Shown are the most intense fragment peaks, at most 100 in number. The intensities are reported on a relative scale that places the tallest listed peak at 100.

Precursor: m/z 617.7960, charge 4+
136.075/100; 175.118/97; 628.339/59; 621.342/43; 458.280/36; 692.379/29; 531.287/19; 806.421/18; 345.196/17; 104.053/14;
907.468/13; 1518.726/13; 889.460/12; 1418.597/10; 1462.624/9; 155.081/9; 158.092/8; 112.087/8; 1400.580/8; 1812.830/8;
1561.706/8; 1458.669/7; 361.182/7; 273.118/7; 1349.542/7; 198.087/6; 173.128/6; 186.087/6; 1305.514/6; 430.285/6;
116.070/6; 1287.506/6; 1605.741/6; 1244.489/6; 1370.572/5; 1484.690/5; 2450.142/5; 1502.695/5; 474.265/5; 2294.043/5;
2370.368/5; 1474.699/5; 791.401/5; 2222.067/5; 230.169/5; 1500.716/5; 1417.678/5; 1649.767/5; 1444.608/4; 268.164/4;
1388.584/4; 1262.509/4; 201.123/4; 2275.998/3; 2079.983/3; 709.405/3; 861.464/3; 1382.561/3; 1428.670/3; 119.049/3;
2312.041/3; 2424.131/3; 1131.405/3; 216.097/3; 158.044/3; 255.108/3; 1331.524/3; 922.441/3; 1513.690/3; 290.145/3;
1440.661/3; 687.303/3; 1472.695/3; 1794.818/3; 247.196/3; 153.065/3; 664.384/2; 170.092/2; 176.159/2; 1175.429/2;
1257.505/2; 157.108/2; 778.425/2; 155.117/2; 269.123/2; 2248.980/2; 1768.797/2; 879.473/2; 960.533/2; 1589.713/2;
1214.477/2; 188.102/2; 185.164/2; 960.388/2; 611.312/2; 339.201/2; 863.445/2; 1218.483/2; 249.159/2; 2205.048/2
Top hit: not identified
Measured neutral mass: 2467.155 Da

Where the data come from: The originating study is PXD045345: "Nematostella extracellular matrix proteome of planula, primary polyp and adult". The sample comes from Nematostella vectensis. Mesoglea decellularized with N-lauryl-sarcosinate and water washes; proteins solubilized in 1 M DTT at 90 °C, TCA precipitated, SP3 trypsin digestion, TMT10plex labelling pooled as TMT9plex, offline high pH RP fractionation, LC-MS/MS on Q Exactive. Conditions of this sample: material: decellularized mesoglea (extracellular matrix). The peptides come from proteins digested with trypsin. MS used: Q Exactive.